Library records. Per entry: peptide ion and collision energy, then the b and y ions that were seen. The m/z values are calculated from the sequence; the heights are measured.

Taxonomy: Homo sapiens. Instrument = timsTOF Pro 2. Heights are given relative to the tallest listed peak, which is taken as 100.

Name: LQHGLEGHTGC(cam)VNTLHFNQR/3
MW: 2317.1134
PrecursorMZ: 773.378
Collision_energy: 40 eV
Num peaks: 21
379.209 45 b3
407.720 64 y6 2+
436.722 100 b8 2+
515.265 54 y8 2+
564.289 71 y4
645.306 48 b12 2+
673.325 55 y11 2+
678.357 82 b6
701.348 61 y5
702.328 81 b13 2+
735.378 78 b7
792.378 70 y13 2+
814.432 40 y6
872.437 12 b8
885.410 74 y15 2+
915.480 55 y7
970.463 80 y17 2+
1029.522 62 y8
1030.506 66 b10
1038.993 45 y18 2+
1128.591 5 y9

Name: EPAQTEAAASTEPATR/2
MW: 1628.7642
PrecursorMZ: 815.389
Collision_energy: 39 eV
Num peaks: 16
426.198 46 b4
444.257 100 y4
573.299 25 y5
656.289 32 b6
674.347 33 y6
727.326 14 b7
761.379 85 y7
798.363 56 b8
832.416 89 y8
869.400 22 b9
903.453 48 y9
974.490 71 y10
1103.533 34 y11
1186.522 61 b12
1204.580 31 y12
1403.676 20 y14

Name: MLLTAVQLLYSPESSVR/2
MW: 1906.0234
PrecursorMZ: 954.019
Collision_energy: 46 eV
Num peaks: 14
358.216 38 b3
361.219 57 y3
448.251 49 y4
530.301 45 b5
629.369 78 b6
674.347 34 y6
757.428 28 b7
761.379 35 y7
870.512 37 b8
924.442 100 y8
1037.526 29 y9
1150.610 48 y10
1278.669 37 y11
1448.774 21 y13